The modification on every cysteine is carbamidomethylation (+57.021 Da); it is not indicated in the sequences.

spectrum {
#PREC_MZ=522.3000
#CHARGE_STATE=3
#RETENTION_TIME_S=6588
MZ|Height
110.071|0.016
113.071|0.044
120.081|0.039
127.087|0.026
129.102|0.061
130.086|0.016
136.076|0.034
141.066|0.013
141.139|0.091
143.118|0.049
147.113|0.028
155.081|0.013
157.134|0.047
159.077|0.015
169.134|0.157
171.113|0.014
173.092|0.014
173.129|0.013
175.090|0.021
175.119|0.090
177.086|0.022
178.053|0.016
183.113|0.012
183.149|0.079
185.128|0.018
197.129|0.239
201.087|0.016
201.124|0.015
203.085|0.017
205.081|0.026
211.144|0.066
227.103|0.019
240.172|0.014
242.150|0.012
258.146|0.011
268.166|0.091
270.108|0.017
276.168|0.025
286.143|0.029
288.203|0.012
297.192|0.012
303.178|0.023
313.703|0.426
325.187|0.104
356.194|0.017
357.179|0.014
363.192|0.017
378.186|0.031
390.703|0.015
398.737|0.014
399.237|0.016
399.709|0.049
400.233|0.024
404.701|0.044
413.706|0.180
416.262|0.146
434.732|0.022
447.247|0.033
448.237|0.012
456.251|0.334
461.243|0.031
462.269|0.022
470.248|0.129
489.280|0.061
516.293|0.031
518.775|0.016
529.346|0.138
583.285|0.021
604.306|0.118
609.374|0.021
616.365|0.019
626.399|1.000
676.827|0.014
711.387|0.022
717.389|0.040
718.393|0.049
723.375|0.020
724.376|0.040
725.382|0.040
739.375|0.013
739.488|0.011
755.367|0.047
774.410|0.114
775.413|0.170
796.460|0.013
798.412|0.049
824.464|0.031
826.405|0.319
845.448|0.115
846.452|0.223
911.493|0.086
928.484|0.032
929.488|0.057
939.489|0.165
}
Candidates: {"DKRPEEAIPLIQR": 0.99}
Modifications: none
Monoisotopic mass: 1563.8733 Da
Error: +3.1 ppm
Share of listed intensity explained: 52%
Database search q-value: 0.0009
Precursor neutral mass: 1563.878 Da
Order not fixed by the main ion series: D1-R3, P4-E6
What each peak is:
y1	175.119
y2	303.178
y3	416.262
y4	529.346
y5	626.399
y5++	313.703
y6	739.488
b3	400.233
b6	755.367
b6++	378.186
b7	826.405
b7++	413.706
b8	939.489
b8++	470.248
b9++	518.775
y3-NH3	399.237
y5-NH3	609.374
b2-NH3	227.103
b7-H2O++	404.701
b8-H2O++	461.243
a7	798.412
a8	911.493
precursor-H2O+++	516.293
internal AI-CO	157.134
internal EA-CO	173.092
internal IP-CO	183.149
internal AI	185.128
internal EA	201.087
internal IP	211.144
internal IQ	242.150

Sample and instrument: Sample details: organism: Synechococcus; treatment: cyanophage infection. Cleaved with trypsin. Mass spectrometer: Q Exactive. Fragmentation method: HCD.